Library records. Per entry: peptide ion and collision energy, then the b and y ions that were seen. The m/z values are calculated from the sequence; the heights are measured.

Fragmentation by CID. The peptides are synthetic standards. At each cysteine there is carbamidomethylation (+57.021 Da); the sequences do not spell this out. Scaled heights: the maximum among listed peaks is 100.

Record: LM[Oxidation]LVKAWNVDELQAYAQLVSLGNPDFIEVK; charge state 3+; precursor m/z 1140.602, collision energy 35
375.2238 2 y_3+
486.7704 1 b_8++
488.3079 5 y_4+
635.3763 5 y_5+
658.3394 1 b_11++
672.4113 2 b_6+
714.8814 2 b_12++
715.8981 2 y_13++
750.4033 2 y_6+
778.9107 1 b_13++
814.4293 2 b_14++
815.4460 3 y_15++
847.4560 47 y_7+
858.4906 3 b_7+
895.9609 2 b_15++
931.4795 4 b_16++
932.4962 3 y_17++
961.4989 45 y_8+
972.5335 2 b_8+
995.5088 7 b_17++
996.5255 4 y_18++
1018.5204 100 y_9+
1052.0508 9 b_18++
1053.0675 14 y_19++
1071.6019 4 b_9+
1101.5850 25 b_19++
1117.5887 3 y_20++
1131.6045 9 y_10+
1145.1011 1 b_20++
1175.1023 2 y_21++
1186.6289 2 b_10+
1201.6431 35 b_21++
1218.6365 35 y_11+
1224.6365 3 y_22++
1230.1538 27 b_22++
1281.6580 1 y_23++
1287.1753 50 b_23++
1315.6715 2 b_11+
1317.7048 14 y_12+
1335.7017 1 b_24++
1374.6976 2 y_24++
1393.2151 3 b_25++
1428.7555 4 b_12+
1430.7889 4 y_13+
1466.7493 7 b_26++
1474.2637 2 y_26++
1523.7979 24 y_27++
1556.8141 4 b_13+
1558.8475 2 y_14+
1580.3398 3 y_28++
1587.8126 11 b_28++
1627.8512 3 b_14+
1629.8846 4 y_15+
1637.3468 13 b_29++
1790.9146 2 b_15+

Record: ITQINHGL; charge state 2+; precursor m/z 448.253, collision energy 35
132.1019 4 y_1+
215.1390 16 b_2+
326.1823 6 y_3+
341.1876 12 y_6++
343.1976 7 b_3+
354.1954 2 b_6++
382.7061 21 b_7++
391.7114 25 y_7++
440.2252 81 y_4+
456.2816 2 b_4+
553.3093 100 y_5+
570.3246 1 b_5+
681.3679 39 y_6+
764.4050 11 b_7+
782.4155 9 y_7+

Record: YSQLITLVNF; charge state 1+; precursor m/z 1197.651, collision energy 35
379.1976 3 y_3+
492.2816 7 y_4+
593.3293 11 y_5+
605.3293 14 b_5+
706.4134 17 y_6+
819.4974 41 y_7+
918.5295 100 b_8+
947.5560 3 y_8+
1032.5724 35 b_9+